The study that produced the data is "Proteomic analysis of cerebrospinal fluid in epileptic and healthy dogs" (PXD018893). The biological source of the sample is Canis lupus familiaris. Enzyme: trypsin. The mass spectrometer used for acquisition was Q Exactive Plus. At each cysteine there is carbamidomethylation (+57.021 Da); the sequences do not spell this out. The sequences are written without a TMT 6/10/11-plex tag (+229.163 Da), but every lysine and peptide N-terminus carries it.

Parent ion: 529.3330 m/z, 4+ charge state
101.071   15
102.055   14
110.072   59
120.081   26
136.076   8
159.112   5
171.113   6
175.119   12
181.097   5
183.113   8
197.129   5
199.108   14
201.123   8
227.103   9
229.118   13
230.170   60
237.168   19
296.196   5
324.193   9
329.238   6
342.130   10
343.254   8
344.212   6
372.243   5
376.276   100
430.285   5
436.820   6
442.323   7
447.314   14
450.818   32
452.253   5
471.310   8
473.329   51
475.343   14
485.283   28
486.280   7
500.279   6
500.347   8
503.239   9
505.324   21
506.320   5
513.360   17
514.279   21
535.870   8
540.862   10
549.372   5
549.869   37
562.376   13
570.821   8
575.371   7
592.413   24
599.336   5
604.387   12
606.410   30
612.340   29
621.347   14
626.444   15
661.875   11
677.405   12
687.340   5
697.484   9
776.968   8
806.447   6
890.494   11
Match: LSLKPTLPEDSVK - 0.99
Intensity explained: 38% | Backbone bonds with an ion: 10 of 12 | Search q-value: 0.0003 | From protein: Cadherin-2 (CDH2, A0A8C0SNQ2) | Observed mass: 2113.303 Da | Residues whose order the peaks leave open: L3-K4, P5-T6
Annotation: 102.055 -> Imm-E, 230.170 -> intact tag, 342.130 -> int(PED), 343.254 -> b1, 376.276 -> y1, 430.285 -> b2, 450.818 -> b4^2, 452.253 -> y6^2, 475.343 -> y2, 500.279 -> y7-17^2, 540.862 -> b6-18^2, 549.869 -> b6^2, 562.376 -> y3, 599.336 -> y9-17^2, 606.410 -> b7^2, 677.405 -> y4, 776.968 -> b10^2, 806.447 -> y5